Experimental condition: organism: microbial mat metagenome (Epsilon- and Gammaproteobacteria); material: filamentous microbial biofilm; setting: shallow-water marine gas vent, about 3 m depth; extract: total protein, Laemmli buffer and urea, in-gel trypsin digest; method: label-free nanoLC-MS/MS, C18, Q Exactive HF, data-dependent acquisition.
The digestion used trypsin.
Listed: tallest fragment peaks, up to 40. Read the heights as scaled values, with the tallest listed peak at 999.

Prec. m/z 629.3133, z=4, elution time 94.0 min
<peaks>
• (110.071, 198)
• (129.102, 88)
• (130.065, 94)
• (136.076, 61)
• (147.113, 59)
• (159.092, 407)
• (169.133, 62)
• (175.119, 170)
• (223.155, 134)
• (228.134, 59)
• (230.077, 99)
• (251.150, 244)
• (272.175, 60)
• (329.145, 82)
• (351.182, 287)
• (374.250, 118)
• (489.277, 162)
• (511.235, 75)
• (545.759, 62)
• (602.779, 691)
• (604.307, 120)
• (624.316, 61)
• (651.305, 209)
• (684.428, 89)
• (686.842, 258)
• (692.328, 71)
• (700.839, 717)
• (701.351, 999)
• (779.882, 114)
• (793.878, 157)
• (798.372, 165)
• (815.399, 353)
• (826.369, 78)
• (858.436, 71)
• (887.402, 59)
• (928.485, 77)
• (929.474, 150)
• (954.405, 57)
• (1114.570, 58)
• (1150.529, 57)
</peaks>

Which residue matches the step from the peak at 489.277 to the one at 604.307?
Gap: 115.030 | Match: aspartate (D) | Residue mass: 115.027

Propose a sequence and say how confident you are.
1) HLMEISQNHNPVWINPDDAKR (very strong, 99%)

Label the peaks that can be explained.
m/z 175.119: y1+
m/z 374.250: y3+
m/z 489.277: y4+
m/z 604.307: y5+
m/z 701.351: y6+
m/z 351.182: y6++
m/z 815.399: y7+
m/z 928.485: y8+
m/z 1114.570: y9+
m/z 251.150: b2+
m/z 511.235: b4+
m/z 624.316: b5+
m/z 545.759: b9++
m/z 602.779: b10++
m/z 651.305: b11++
m/z 700.839: b12++
m/z 793.878: b13++
m/z 798.372: y7-NH3+
m/z 692.328: b12-NH3++
m/z 223.155: a2+
m/z 228.134: internal IN
m/z 110.071: imm H
m/z 159.092: imm W